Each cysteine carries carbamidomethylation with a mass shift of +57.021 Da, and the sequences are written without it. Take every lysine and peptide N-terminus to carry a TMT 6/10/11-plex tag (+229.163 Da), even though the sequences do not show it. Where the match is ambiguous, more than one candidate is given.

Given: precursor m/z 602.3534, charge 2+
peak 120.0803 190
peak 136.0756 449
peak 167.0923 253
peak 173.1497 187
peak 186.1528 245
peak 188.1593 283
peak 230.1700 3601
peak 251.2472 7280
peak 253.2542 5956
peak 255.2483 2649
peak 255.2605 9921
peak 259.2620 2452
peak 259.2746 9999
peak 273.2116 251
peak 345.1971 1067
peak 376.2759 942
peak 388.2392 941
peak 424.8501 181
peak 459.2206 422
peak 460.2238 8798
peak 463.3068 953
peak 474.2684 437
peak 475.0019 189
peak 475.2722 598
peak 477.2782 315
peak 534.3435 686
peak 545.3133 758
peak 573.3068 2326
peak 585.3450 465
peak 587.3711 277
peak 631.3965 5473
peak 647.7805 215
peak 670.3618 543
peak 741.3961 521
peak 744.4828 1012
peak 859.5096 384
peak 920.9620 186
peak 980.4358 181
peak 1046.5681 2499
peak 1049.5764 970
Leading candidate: DDIPASK (prob. 99%)
Modifications: only the fixed ones | Molecular formula: C47[13C]8H92N10[15N]2O17 | Calculated monoisotopic mass: 1202.6912 Da | Precursor error: +0.8 ppm | Bonds covered: 6 of 6 | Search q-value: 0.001 | Measured neutral mass: 1202.692 Da
Peak assignments: whole tag (230.1700), b1 (345.1971), y1 (376.2759), b2 (460.2238), y2 (463.3068), y3 (534.3435), a3 (545.3133), b3 (573.3068), y4 (631.3965), b4 (670.3618), b5 (741.3961), y5 (744.4828), y6 (859.5096)

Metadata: Sample organism: Mytilus galloprovincialis. Hemolymph pools centrifuged into hemocytes and serum; urea/thiourea/CHAPS lysis, acetone precipitation, TCEP/IAA, trypsin digestion; TMT-10plex labelling (5 control, 5 infected), high-pH reversed-phase fractionation into 8 fractions; nanoLC-MS/MS on LTQ-Orbitrap Elite. Sample details: run type: fraction series; material: hemocytes; tmt mix: 5 control and 5 Vibrio splendidus infected pools; fraction: high pH fraction 3. Protease used: trypsin. Acquisition instrument: LTQ Orbitrap Elite.